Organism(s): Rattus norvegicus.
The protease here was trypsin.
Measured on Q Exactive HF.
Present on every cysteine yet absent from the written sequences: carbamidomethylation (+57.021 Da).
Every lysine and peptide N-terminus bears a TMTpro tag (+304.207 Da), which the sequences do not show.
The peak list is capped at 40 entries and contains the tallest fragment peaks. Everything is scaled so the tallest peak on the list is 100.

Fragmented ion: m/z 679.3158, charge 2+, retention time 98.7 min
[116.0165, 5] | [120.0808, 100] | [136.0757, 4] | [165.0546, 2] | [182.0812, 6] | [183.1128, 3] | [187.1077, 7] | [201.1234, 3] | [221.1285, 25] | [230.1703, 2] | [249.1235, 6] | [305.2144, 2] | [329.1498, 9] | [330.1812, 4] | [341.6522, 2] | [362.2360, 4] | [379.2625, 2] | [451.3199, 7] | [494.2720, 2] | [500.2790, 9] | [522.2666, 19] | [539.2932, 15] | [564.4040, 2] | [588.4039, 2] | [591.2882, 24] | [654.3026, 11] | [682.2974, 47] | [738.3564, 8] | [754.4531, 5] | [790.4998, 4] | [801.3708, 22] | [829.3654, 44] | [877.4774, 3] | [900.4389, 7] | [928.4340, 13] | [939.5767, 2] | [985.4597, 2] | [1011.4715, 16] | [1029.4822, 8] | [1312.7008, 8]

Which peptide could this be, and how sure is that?
GCCFVTFY [confident]

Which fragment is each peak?
182.08 y1, 329.15 y2, 362.24 b1, 522.27 b2, 682.30 b3, 829.37 b4, 928.43 b5, 1029.48 b6, 1011.47 b6-H2O, 494.27 a2, 654.30 a3, 801.37 a4, 900.44 a5, 183.11 int(VT-H2O), 201.12 int(VT), 221.13 int(TF-CO), 249.12 int(TF), 120.08 imm. F, 136.08 imm. Y, 305.21 tag ion

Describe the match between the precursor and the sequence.
Theoretical m/z 679.3156; mass error +0.2 ppm.

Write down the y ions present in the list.
y1 and y2.

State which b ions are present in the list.
b1, b2, b3, b4, b5 and b6.

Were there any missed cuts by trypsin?
Zero.